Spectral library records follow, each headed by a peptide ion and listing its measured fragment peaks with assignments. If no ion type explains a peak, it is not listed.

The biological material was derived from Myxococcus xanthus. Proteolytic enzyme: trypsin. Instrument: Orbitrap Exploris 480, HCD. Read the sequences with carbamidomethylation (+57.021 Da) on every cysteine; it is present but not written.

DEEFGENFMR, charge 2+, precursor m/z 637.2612
753.335/100 y6
900.403/79 y7
374.120/37 b3
567.271/26 y4
696.312/13 y5
306.160/10 y2
453.226/9 y3
356.108/8 b3-H2O
Posterior probability: 99%

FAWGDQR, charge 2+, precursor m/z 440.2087
661.304/100 y5
303.177/81 y2
475.225/49 y4
322.643/41 y5-NH3++
732.340/37 y6
377.194/18 a3
331.158/8 y5++
286.150/7 y2-NH3
Posterior probability: 95%

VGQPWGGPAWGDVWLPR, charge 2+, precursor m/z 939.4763
797.904/100 y14++ 13C
797.402/88 y14++
1310.662/56 y12
272.173/43 y2
1196.625/39 y10
842.450/34 y7
1594.795/29 y14 13C
1253.642/29 y11
1593.797/27 y14
284.139/22 int(PW)
1028.531/20 y8
256.145/17 int(PW-CO)
670.406/15 y5
285.156/14 b3
1497.749/13 y13 13C
385.259/12 y3
1496.751/11 y13
852.435/9 y15-H2O++
682.334/9 b7
625.314/8 b6
571.327/8 y4
398.184/7 int(PWGG)
566.277/6 int(PWGGPA)
930.472/6 precursor-H2O++
Posterior probability: 99%

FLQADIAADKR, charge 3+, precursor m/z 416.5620
303.214/100 y2
560.313/73 y5
485.754/71 y9-NH3++
485.259/54 y9-H2O++
859.459/33 y8
788.421/30 y7
430.234/25 y8++
418.242/16 y3
261.160/15 b2
337.202/15 y6++
Posterior probability: 99%